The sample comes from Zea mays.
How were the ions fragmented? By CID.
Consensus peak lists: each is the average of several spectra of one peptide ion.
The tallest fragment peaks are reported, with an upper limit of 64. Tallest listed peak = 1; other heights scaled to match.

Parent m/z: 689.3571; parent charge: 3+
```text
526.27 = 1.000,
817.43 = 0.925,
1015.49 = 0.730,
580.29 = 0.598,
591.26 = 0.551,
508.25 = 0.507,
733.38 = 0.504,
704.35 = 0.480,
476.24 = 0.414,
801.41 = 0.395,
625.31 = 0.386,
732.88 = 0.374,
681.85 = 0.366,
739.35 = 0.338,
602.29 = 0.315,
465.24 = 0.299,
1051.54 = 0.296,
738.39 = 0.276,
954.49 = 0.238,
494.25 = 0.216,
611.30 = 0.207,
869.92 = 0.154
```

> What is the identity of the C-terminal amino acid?
Arginine, symbol R.

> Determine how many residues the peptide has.
Residues: 17.

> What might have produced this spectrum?
DLVHHHYIPHLIDEATR (prob. 0.99)

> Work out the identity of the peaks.
- b4, 465.24
- y4, 476.24
- b8^2, 508.25
- y9^2, 526.27
- y14^3, 580.29
- y5, 591.26
- b5, 602.29
- b10^2, 625.31
- b11^2, 681.85
- y6, 704.35
- y12^2, 732.88
- y12^2 M+1, 733.38
- b12^2, 738.39
- b6, 739.35
- y13^2, 801.41
- y7, 817.43
- y14^2, 869.92
- y8, 954.49
- b8, 1015.49
- y9, 1051.54